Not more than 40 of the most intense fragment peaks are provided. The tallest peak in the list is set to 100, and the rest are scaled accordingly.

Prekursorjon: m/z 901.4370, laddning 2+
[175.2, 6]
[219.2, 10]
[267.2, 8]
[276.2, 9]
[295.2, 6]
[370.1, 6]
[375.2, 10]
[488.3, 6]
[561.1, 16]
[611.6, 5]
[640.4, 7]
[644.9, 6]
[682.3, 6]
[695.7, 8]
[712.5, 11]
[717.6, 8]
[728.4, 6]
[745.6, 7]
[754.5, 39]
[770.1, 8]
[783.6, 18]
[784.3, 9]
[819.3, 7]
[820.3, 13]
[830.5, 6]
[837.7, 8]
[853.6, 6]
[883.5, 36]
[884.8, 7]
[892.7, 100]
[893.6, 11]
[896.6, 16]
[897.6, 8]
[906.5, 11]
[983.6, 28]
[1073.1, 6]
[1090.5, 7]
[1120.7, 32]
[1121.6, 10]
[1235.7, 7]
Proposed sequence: YMGTNDHSIASHLVTR (confident)
Elemental formula: C76H120N24O25S | Calculated monoisotopic mass: 1800.8577 Da | Precursor mass error: +1.0 ppm | Cleavages seen: 12 of 15 | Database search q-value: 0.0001 | Measured neutral mass: 1800.859 Da | Order not shown by the fragments: G3-N5, S11-H12
Fragment assignments: {"175.2": "y(1)", "276.2": "y(2)", "375.2": "y(3)", "488.3": "y(4)", "712.5": "y(6)", "783.6": "y(7)", "896.6": "y(8)", "983.6": "y(9)", "1120.7": "y(10)", "561.1": "y(10)(2+)", "1235.7": "y(11)", "754.5": "y(14)(2+)", "820.3": "y(15)(2+)", "295.2": "b(2)", "682.3": "b(6)", "819.3": "b(7)", "906.5": "b(8)", "1090.5": "b(10)", "745.6": "y(14)-18(2+)", "267.2": "a(2)", "892.7": "p-18(2+)", "897.6": "y(8) 13C", "1121.6": "y(10) 13C"}

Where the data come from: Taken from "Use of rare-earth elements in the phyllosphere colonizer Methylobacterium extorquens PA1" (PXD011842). The biological source of the sample is Methylorubrum extorquens PA1. The protease used was trypsin. Which instrument and fragmentation? Orbitrap Fusion and HCD. Low-resolution MS/MS; allow 0.5 m/z on fragment masses.